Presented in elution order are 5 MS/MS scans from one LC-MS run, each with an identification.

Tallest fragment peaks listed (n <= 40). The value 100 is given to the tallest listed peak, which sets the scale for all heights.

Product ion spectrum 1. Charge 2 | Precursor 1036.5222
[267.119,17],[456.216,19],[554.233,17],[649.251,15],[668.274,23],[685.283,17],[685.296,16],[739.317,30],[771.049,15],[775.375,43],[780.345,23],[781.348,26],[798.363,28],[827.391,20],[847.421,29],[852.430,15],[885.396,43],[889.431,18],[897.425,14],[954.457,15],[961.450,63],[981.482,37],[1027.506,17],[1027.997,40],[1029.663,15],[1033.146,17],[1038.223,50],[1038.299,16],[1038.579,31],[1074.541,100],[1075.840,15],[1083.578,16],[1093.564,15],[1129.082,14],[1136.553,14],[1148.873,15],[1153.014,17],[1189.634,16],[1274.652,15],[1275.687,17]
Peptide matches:
1) FFTASMLSIIDAGDSDIIR (90%)
Error: +0.1 ppm
Source protein: 60S large subunit ribosomal protein eL30 (A0A7L5NT21)
Position in protein: 87-105
Peak identities: {"775.38": "y7", "961.45": "y9", "1074.54": "y10", "1274.65": "y12", "889.43": "y17 2+", "554.23": "b5", "685.30": "b6", "798.36": "b7", "885.40": "b8", "954.46": "y18-NH3 2+", "780.35": "b7-H2O", "1093.56": "b10-H2O", "1027.51": "p-H2O 2+", "1028.00": "p-NH3 2+"}

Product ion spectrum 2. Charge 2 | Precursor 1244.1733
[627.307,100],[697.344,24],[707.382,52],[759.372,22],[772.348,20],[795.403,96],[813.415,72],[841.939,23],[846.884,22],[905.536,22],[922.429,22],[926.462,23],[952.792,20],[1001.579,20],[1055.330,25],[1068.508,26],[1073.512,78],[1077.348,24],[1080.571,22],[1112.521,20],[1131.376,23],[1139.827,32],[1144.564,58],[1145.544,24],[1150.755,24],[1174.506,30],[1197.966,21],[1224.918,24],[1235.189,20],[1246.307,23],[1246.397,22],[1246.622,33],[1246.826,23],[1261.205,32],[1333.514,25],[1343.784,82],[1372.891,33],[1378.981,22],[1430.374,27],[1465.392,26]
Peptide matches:
1) EVVEAVSVMEAPPMIVVGLVGYAK (90%)
Error: +6.3 ppm
Source protein: 60S large subunit ribosomal protein uL3 (A0A7L5NVJ1)
Position in protein: 71-94
Peak identities: {"707.38": "y7", "905.54": "y9", "1343.78": "y13", "1080.57": "y21 2+", "627.31": "b6", "813.42": "b8", "1073.51": "b10", "1144.56": "b11", "1001.58": "y10-NH3", "795.40": "b8-H2O", "926.46": "b9-H2O", "1235.19": "p-H2O 2+"}

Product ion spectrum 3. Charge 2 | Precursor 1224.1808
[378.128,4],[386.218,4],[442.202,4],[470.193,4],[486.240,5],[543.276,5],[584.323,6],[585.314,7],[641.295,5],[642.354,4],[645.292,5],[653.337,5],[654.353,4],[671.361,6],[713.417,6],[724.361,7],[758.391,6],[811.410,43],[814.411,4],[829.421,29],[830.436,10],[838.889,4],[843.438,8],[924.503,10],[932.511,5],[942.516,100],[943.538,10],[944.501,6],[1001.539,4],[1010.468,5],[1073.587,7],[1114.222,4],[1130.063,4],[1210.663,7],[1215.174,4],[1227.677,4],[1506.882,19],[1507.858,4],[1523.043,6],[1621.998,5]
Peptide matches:
1) ALVTQASSAIPVVPLYIC[Carbamidomethyl]LLYR (90%)
Error: -7.7 ppm
Source protein: Trans-2-enoyl-CoA reductase (TER, Q5EU90)
Position in protein: 411-432
Peak identities: {"724.36": "y5", "1210.66": "y9", "932.51": "y16 2+", "584.32": "b6", "671.36": "b7", "758.39": "b8", "829.42": "b9", "942.52": "b10", "1073.59": "y19-H2O 2+", "653.34": "b7-H2O", "654.35": "b7-NH3", "811.41": "b9-H2O", "924.50": "b10-H2O", "1215.17": "p-H2O 2+", "830.44": "b9 13C"}

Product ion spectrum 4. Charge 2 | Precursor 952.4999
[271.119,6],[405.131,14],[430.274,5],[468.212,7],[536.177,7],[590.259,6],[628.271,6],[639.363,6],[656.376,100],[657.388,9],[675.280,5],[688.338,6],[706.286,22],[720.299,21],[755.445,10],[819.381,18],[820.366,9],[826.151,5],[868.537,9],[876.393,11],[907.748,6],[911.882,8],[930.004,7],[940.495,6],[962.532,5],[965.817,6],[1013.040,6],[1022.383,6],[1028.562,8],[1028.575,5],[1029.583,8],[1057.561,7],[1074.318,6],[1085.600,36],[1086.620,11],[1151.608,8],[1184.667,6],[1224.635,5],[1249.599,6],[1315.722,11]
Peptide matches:
1) LAMLC[Carbamidomethyl]MVGC[Carbamidomethyl]IVPELLGK (90%)
Error: +2.6 ppm
Peak identities: {"656.38": "y6", "755.45": "y7", "868.54": "y8", "1028.58": "y9", "1085.60": "y10", "1184.67": "y11", "1315.72": "y12", "720.30": "b6", "819.38": "b7", "876.39": "b8", "639.36": "y6-NH3", "657.39": "y6 13C", "1086.62": "y10 13C"}

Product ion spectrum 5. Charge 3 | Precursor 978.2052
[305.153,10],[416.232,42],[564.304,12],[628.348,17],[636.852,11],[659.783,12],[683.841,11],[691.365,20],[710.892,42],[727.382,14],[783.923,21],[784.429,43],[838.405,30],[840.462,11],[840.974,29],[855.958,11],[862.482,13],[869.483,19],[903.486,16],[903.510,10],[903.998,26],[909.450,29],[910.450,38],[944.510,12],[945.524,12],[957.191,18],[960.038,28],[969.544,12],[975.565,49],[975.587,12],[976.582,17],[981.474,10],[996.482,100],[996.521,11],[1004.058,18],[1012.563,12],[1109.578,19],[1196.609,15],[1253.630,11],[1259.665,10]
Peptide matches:
1) WLAVHALAIPTVFFLGSISAM[Oxidation]QFIQR (90%)
Error: +3.6 ppm
Source protein: Cytochrome b559 subunit beta (psbF, P05334)
Position in protein: 16-41
Peak identities: {"691.37": "y5", "838.41": "y6", "909.45": "y7", "996.48": "y8", "1109.58": "y9", "1196.61": "y10", "1253.63": "y11", "683.84": "y12 2+", "862.48": "b8", "975.59": "b9", "636.85": "b12 2+", "783.92": "b14 2+", "840.46": "b15 2+", "1012.56": "b19 2+", "903.51": "b17-H2O 2+", "960.04": "b18-H2O 2+"}

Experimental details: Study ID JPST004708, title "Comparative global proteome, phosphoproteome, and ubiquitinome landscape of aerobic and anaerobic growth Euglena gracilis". Sample origin: Euglena gracilis. Euglena gracilis cells were grown aerobically in nitrogen-free medium and then shifted to sealed, dark, non-shaken anaerobic incubation for 2 days, to study metabolic adaptation to anoxia. Global proteome, phosphoproteome and ubiquitome were profiled with three biological replicates per condition; these runs are the ubiquitinome (K-GG enriched) set. The sample: strain: NIES-48; material: cells; treatment: anaerobic (sealed, dark, no shaking, 2 days); medium: nitrogen-free modified Cramer-Myers medium pH 3.5; extract: K-epsilon-GG ubiquitin remnant peptide enrichment; method: timsTOF HT, 60 min gradient, DDA. Enzyme: trypsin.